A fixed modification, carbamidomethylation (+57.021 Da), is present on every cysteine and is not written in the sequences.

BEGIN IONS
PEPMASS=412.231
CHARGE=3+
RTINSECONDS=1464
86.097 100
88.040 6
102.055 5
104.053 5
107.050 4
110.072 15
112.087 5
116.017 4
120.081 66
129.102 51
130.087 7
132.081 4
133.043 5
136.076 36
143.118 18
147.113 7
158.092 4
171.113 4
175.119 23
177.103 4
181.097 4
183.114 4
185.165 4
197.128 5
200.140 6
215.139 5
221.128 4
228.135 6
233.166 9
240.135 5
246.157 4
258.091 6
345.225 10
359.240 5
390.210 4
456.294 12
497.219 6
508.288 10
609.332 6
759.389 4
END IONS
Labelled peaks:
* 175.119 = y1 +R
* 246.157 = y2 +A
* 359.240 = y3 +L
* 456.294 = y4 +P
* 759.389 = y7 +DST
* 158.092 = y1-NH3
* 233.166 = a2
* 86.097 = imm. L/I
* 88.040 = imm. D
* 112.087 = imm. R-NH3
* 120.081 = imm. F
Peptide matches:
1) LFSKDSTPLAR | 0.99
Mods: none
Calculated mass: 1233.6717 Da
From protein: NADP-dependent oxidoreductase domain-containing protein (RRG08_018086, A0AAE0ZEC3)
Residues: 276-286

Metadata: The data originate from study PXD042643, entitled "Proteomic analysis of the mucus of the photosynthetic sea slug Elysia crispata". organism=Elysia crispata. The sample: material: mucus; time: adult. The proteins underwent trypsin digestion. Recorded with HCD fragmentation (instrument: Q Exactive).